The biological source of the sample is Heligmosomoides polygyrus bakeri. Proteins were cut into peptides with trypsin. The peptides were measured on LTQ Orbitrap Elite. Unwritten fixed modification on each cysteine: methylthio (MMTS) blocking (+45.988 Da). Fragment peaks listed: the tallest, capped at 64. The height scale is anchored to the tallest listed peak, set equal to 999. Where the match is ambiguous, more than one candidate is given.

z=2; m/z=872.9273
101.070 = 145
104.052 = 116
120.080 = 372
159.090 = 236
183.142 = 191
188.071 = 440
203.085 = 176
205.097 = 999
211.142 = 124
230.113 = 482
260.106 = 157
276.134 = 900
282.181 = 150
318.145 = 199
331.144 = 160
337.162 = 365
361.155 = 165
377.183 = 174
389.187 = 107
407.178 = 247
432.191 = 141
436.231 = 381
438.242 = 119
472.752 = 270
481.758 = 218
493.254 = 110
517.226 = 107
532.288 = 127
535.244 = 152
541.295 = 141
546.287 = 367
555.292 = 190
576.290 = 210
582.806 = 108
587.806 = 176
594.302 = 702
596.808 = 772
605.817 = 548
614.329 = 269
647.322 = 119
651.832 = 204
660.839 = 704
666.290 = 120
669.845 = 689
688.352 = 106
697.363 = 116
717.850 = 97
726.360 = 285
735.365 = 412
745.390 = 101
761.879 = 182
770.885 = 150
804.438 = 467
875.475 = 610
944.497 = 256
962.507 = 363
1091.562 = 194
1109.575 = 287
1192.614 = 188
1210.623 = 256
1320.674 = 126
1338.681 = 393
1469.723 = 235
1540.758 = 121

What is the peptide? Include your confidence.
- AQHVGTPIASFTQMAW 0.99

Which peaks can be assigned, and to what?
101.070 immonium Q
104.052 immonium M
120.080 immonium F
159.090 immonium W
203.085 internal MA
205.097 y1
230.113 internal TQ
260.106 internal QM
276.134 y2
282.181 internal PIA
331.144 internal QMA
337.162 b3
361.155 internal TQM
377.183 internal FTQ
407.178 y3
432.191 internal TQMA
436.231 b4
438.242 b9²⁺
472.752 b10-H2O²⁺
481.758 b10²⁺
493.254 b5
517.226 y4-H2O
546.287 b11-H2O²⁺
555.292 b11²⁺
576.290 b6-H2O
594.302 b6
596.808 b12-H2O²⁺
605.817 b12²⁺
660.839 b13-H2O²⁺
669.845 b13²⁺
726.360 b14-H2O²⁺
735.365 b14²⁺
761.879 b15-H2O²⁺
770.885 b15²⁺
804.438 b8
875.475 b9
944.497 b10-H2O
962.507 b10
1091.562 b11-H2O
1109.575 b11
1192.614 b12-H2O
1210.623 b12
1320.674 b13-H2O
1338.681 b13
1469.723 b14
1540.758 b15

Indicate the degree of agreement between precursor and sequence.
Theoretical m/z = 872.9274, thus error = -0.1 ppm.